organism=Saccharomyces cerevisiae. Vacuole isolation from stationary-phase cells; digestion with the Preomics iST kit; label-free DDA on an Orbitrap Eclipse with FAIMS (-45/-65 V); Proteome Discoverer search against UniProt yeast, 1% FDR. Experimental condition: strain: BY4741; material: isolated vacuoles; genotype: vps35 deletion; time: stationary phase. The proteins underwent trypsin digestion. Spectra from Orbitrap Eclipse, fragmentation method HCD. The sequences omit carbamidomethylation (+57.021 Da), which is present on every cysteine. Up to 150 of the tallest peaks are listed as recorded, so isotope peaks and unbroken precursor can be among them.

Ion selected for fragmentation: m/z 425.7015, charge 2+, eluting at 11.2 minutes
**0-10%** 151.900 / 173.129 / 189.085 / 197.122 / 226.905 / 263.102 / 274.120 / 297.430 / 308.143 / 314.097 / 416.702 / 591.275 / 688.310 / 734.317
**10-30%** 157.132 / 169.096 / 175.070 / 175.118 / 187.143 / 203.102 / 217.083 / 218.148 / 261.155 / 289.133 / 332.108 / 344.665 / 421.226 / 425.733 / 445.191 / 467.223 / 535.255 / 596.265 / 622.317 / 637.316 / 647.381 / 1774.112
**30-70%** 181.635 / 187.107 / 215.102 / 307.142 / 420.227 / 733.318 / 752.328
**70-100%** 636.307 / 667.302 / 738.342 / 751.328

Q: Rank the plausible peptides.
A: VDTDLCK 0.99

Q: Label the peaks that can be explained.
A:
  187.107 a2
  189.085 internal DT-CO
  215.102 b2
  217.083 internal DT
  274.120 internal LC
  289.133 y2-H2O
  307.142 y2
  308.143 y2 isotope
  314.097 internal DTD-H2O
  332.108 internal DTD
  416.702 prec-H2O²⁺
  420.227 y3
  421.226 y3 isotope
  445.191 internal DTDL
  535.255 y4
  636.307 y5
  637.316 y5 isotope
  733.318 y6-H2O
  734.317 y6-H2O isotope
  751.328 y6
  752.328 y6 isotope

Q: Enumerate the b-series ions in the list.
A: b2.

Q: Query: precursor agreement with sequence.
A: The m/z should be 425.7024 in theory, so the error is -2.1 ppm.

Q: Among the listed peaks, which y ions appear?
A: y2, y3, y4, y5 and y6.

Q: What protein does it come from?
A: MEMO1 family protein MHO1 (MHO1, P47085), residues 105 to 111.